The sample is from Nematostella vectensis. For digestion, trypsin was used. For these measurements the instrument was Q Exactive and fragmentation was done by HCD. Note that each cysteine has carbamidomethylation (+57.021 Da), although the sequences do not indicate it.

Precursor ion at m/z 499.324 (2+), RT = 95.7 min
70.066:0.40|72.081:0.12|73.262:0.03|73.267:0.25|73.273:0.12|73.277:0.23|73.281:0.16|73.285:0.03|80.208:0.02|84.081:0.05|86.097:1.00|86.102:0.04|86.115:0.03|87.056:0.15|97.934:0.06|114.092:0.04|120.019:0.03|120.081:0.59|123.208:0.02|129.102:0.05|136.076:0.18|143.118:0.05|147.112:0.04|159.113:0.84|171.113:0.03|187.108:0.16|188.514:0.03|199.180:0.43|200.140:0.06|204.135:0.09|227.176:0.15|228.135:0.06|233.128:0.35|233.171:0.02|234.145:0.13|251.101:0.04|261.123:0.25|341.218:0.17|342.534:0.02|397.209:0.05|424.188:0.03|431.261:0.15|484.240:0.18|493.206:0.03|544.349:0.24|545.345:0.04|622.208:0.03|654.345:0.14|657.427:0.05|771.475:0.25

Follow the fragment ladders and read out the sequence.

Given a precursor m/z of 499.324 and a charge of 2+, the neutral mass equals 996.633 Da.

y ladder (C-terminus first), start = water + proton (19.018):
y1 147.112: +128.094 = K
y2 204.135: +57.023 = G
y ion 431.261: +227.126 = a gap that may be A + R, or L/I + N, or Q + V (this step gives no order)
y ion 544.349: +113.088 = L/I
y ion 657.427: +113.078 = L/I
y ion 771.475: +114.048 = N
The last y ion falls 226.17 short of MH+, which corresponds to perhaps L/I + L/I

Starting from a proton (1.007), the b series reads from the N-terminus:
b2 227.176: +226.169 = perhaps L/I + L/I
b3 341.218: +114.042 = N

Partial sequence: [226.169]NLL[227.126]GK. L is written for L/I.

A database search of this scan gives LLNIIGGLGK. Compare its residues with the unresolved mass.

LL weighs 226.168, for the gap of 226.169.
GGL weighs 227.127, for the gap of 227.126.
Its calculated mass is 996.633 Da, and the precursor gives 996.633.

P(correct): 0.99
Ion assignments: 84.081 = imm. K-NH3 | 86.097 = imm. L/I | 87.056 = imm. N | 129.102 = y1-H2O | 147.112 = y1 | 187.108 = y2-NH3 | 199.180 = a2 | 204.135 = y2 | 227.176 = b2 | 228.135 = int IGG | 341.218 = b3 | 431.261 = y5 | 544.349 = y6 | 657.427 = y7 | 771.475 = y8